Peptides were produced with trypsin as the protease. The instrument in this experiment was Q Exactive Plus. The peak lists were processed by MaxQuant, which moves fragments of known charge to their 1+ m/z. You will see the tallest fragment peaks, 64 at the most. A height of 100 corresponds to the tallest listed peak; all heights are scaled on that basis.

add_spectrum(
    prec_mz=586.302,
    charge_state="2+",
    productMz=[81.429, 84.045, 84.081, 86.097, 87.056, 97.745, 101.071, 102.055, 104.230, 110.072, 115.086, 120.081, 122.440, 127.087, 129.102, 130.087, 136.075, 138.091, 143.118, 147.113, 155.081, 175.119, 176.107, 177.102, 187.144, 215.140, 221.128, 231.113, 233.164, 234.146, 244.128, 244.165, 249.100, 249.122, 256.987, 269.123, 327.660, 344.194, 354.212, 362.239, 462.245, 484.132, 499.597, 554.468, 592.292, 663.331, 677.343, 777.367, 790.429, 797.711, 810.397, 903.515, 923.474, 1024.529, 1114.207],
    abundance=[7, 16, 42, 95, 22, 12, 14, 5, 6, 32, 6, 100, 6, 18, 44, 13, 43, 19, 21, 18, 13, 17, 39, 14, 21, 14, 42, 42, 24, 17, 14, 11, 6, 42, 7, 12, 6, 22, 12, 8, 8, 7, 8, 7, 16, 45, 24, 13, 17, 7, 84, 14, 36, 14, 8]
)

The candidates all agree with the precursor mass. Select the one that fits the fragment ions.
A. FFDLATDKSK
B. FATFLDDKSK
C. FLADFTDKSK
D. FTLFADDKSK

Answer D: FTLFADDKSK. For the b and y ions, the match counts are 4 for A, 5 for B, 4 for C and 10 for D.

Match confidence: 0.99
Marked peaks: imm. K-17 (84.081) | imm. L/I (86.097) | imm. F (120.081) | y(1)-18 (129.102) | y(1)-17 (130.087) | y(1) (147.113) | int(TL-28) (187.144) | int(TL) (215.140) | a(2) (221.128) | b(2)-18 (231.113) | y(2) (234.146) | int(DK) (244.128) | b(2) (249.122) | b(3)-18 (344.194) | y(3) (362.239) | y(8)^2+ (462.245) | y(5) (592.292) | y(6) (663.331) | y(7) (810.397) | y(8) (923.474) | y(9) (1024.529)